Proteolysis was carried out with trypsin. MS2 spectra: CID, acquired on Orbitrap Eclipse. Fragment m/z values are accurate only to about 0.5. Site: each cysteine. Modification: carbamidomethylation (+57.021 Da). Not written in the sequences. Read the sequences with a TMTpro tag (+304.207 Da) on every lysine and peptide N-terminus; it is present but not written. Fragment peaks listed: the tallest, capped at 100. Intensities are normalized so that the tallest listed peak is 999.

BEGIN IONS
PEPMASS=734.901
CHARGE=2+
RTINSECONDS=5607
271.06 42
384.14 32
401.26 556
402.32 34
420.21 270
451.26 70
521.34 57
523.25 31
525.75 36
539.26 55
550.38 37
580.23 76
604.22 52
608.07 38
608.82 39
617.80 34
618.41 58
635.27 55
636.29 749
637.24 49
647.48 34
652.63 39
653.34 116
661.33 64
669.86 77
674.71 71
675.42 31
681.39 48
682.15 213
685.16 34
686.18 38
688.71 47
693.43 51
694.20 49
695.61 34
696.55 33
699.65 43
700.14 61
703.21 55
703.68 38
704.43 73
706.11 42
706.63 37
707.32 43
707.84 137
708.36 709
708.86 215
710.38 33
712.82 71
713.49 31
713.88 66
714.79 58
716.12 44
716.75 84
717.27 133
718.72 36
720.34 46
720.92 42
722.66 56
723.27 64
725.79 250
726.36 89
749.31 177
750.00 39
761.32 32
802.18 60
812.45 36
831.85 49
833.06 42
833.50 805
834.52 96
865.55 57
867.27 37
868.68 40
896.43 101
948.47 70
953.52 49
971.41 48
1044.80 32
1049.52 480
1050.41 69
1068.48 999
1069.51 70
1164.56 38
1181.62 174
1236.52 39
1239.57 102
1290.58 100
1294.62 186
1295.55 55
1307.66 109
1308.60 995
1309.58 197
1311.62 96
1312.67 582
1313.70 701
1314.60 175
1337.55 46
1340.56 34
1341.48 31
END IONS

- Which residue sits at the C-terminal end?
  The residue is arginine (R).

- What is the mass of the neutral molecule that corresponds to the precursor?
  1467.787 Da, where the mass equals 2 times (m/z − 1.00728).

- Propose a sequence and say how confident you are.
  DTDLFGDLLR [almost certain]

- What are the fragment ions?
  401.26  y3
402.32  y3 13C
420.21  b1
521.34  b2
636.29  b3
637.24  b3 13C
720.34  y6
725.79  parent-H2O^2
749.31  b4
833.50  y7
834.52  y7 13C
896.43  b5
948.47  y8
953.52  b6
1049.52  y9
1068.48  b7
1069.51  b7 13C
1181.62  b8
1294.62  b9
1295.55  b9 13C